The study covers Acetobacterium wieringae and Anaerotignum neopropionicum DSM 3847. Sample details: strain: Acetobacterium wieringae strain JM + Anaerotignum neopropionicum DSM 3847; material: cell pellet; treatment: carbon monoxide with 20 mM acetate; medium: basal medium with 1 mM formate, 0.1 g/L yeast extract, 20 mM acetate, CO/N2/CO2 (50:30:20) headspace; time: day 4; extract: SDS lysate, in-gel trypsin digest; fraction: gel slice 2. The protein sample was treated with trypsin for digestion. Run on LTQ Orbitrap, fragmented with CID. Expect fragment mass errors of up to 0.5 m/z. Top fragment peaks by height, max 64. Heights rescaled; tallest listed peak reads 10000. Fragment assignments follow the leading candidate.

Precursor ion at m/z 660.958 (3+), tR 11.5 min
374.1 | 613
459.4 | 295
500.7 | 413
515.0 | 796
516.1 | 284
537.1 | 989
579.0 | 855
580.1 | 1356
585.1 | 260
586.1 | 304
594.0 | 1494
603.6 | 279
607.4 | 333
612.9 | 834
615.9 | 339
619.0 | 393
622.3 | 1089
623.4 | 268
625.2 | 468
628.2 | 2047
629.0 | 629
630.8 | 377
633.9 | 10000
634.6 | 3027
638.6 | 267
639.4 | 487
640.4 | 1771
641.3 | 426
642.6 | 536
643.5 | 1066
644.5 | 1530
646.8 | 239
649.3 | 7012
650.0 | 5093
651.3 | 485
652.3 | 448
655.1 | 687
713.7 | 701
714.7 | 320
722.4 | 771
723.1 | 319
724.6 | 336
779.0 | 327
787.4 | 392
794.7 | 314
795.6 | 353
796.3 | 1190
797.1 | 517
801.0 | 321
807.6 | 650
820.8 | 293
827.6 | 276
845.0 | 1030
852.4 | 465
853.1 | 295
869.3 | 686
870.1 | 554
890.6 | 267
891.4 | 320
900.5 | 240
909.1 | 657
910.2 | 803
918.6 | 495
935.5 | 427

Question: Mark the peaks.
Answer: 644.5 is y5; 807.6 is y6; 537.1 is y8²⁺; 594.0 is y9²⁺; 796.3 is y12²⁺; 580.1 is y13³⁺; 649.3 is b5-H2O; 579.0 is b9-H2O²⁺

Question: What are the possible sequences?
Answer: {"QDM(+15.99)M(+15.99)EQNHQYQQQLK": 0.99}

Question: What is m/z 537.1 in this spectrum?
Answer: The peak at m/z 537.1 is y8²⁺: the last 8 residues (HQYQQQLK), charge 2+.

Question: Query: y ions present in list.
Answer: y5, y6, y8, y9, y12 and y13.

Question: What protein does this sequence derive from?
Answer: ABC-F family ATP-binding cassette domain-containing protein (FXB42_14180, A0A5D0WJA6, Acetobacterium wieringae), residues 252 to 266 (other genes whose proteins hold it: 1).

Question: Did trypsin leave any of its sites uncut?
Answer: None.